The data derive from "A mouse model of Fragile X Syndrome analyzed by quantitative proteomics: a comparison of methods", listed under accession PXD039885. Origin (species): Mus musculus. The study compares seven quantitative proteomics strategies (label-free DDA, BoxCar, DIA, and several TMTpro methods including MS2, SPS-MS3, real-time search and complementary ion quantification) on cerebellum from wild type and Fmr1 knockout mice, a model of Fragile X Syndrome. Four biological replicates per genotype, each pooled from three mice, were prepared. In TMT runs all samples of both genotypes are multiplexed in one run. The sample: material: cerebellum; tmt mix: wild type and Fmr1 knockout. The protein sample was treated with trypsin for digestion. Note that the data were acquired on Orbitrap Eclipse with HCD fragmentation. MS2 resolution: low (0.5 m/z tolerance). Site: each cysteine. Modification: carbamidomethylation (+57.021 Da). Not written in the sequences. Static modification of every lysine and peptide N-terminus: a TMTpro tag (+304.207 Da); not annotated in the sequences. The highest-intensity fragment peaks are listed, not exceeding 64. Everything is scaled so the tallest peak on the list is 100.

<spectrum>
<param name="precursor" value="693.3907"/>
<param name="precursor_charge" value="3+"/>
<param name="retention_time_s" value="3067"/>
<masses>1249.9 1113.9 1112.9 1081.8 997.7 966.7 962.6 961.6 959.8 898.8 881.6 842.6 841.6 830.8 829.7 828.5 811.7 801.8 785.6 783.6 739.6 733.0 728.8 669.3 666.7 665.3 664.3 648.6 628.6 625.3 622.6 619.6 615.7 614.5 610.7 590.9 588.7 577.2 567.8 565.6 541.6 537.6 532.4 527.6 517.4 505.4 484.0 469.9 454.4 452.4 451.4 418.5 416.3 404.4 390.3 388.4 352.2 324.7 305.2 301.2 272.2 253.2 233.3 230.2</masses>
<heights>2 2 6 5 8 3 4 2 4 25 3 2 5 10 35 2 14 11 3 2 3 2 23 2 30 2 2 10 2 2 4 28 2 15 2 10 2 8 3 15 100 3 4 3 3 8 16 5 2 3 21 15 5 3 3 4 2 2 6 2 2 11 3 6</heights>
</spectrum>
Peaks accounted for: 418.5 (b1), 451.4 (y1), 452.4 (y1 13C), 484.0 (b5^2), 537.6 (a2), 541.6 (b6^2), 565.6 (b2), 590.9 (b7^2), 614.5 (y2), 615.7 (y2 13C), 619.6 (b8^2), 648.6 (b3-18), 666.7 (b3), 728.8 (y3), 733.0 (b10^2), 811.7 (b4-18), 829.7 (b4), 830.8 (b4 13C), 841.6 (y4), 842.6 (y4 13C), 881.6 (y5-17), 898.8 (y5), 966.7 (b5), 997.7 (y6), 1081.8 (b6), 1112.9 (y7), 1113.9 (y7 13C), 1249.9 (y8)
Sequence: IFTYHDVGLNYK
P(correct): 99%
Could also be: -
Modifications: only the fixed ones
Calculated mass: 2077.1494 Da
Precursor error: +0.4 ppm
Matched intensity: 75%
Bonds covered: 11 of 11
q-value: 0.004
Observed mass: 2077.150 Da
Termini: one end was not made by the enzyme
Stretches of unproven order: none